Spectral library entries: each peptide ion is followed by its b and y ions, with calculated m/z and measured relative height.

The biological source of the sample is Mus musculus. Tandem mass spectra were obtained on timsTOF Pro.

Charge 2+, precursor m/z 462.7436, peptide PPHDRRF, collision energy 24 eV
478.288,100 y3; 603.300,68 b5; 730.374,66 y5; 332.172,62 b3; 827.427,59 y6; 447.199,57 b4; 593.315,46 y4

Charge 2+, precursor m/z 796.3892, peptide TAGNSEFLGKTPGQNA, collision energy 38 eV
772.395,100 y8; 707.299,88 b7; 560.231,73 b6; 885.479,52 y9; 820.384,49 b8; 877.405,47 b9; 715.373,43 y7; 486.231,38 y5; 587.278,32 y6; 1005.500,24 b10
1032.547,24 y10

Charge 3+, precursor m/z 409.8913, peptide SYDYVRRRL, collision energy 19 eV
489.286,100 y7++; 570.817,45 y8++; 431.772,44 y6++; 548.786,28 b8++; 300.706,25 y4++; 366.130,19 b3; 444.304,15 y3; 940.464,12 b7

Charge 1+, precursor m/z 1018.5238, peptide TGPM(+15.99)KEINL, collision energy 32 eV
773.386,100 b7; 660.302,94 b6; 531.260,92 b5; 616.366,92 y5; 860.455,90 y7; 887.429,39 b8

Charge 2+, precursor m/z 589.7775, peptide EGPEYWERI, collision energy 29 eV
766.388,100 y5; 603.325,86 y4; 762.309,37 b6; 417.246,36 y3; 413.167,31 b4; 576.230,29 b5; 992.484,28 y7; 895.431,27 y6; 1049.505,23 y8

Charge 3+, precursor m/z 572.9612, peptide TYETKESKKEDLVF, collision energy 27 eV
726.865,100 b12++; 776.399,92 b13++; 808.414,60 y13++; 484.240,57 b8++; 752.346,52 b6; 726.883,49 y12++; 612.809,44 b10++; 750.403,42 y6; 662.361,41 y11++; 483.269,36 y8++
623.304,26 b5; 670.322,6 b11++

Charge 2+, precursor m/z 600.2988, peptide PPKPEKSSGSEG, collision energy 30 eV
877.390,100 y9; 851.462,93 b8; 677.398,87 b6; 1102.537,81 y11; 523.199,63 y6; 1005.485,63 y10; 651.294,59 y7; 780.337,47 y8; 323.208,44 b3; 764.430,22 b7
549.303,21 b5; 995.516,14 b10